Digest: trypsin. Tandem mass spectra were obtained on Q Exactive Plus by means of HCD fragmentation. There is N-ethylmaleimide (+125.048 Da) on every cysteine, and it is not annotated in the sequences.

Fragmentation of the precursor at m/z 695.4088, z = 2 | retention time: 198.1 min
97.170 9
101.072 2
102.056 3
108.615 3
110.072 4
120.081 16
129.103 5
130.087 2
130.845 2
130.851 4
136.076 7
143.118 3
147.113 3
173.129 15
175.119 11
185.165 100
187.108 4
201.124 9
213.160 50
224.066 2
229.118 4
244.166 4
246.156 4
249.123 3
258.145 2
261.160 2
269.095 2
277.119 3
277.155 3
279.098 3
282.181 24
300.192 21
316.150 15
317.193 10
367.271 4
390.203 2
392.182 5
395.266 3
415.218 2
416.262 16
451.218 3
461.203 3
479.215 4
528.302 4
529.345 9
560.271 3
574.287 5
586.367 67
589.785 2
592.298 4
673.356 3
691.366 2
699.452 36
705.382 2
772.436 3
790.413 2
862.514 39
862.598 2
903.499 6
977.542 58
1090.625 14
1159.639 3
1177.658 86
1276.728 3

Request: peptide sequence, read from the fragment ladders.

For precursor m/z 695.4088 and charge 2+: neutral mass 1388.803 Da.

Reading the y ions from the C-terminus, with water plus a proton (19.018) as the start:
y1 175.119: +156.101 = R
y2 246.156: +71.037 = A
y3 317.193: +71.037 = A
y4 416.262: +99.069 = V
y5 529.345: +113.083 = L/I
y6 586.367: +57.022 = G
y7 699.452: +113.085 = L/I
y8 862.514: +163.062 = Y
y9 977.542: +115.028 = D
y10 1090.625: +113.083 = L/I
y11 1177.658: +87.033 = S
y12 1276.728: +99.070 = V
Taking the last y ion from MH+ leaves 113.08 = L/I

b series from the N-terminal end, starting value H+ (1.007):
b2 213.160: +212.153 = possibly L/I + V (order not shown)
b3 300.192: +87.032 = S
b5 528.302: +228.110 = possibly D + L/I, or E + V, or M + P (order not shown)
b6 691.366: +163.064 = Y

The peptide matched here is LVSLDYLGIVAAR; its mass is calculated as 1388.803 Da. The mass differences alone cannot distinguish L from I.

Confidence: near certain
Peaks accounted for:
mz,ion
136.076,immonium Y
173.129,SL-28 internal
175.119,y1
185.165,a2
187.108,VS internal
201.124,SL internal
213.160,b2
229.118,LD internal
246.156,y2
277.155,YL internal
279.098,DY internal
282.181,b3-18
300.192,b3
316.150,SLD internal
317.193,y3
392.182,LDY internal
395.266,b4-18
415.218,VSLD internal
416.262,y4
479.215,SLDY internal
528.302,b5
529.345,y5
586.367,y6
673.356,b6-18
691.366,b6
699.452,y7
862.514,y8
977.542,y9
1090.625,y10
1159.639,y11-18
1177.658,y11
1276.728,y12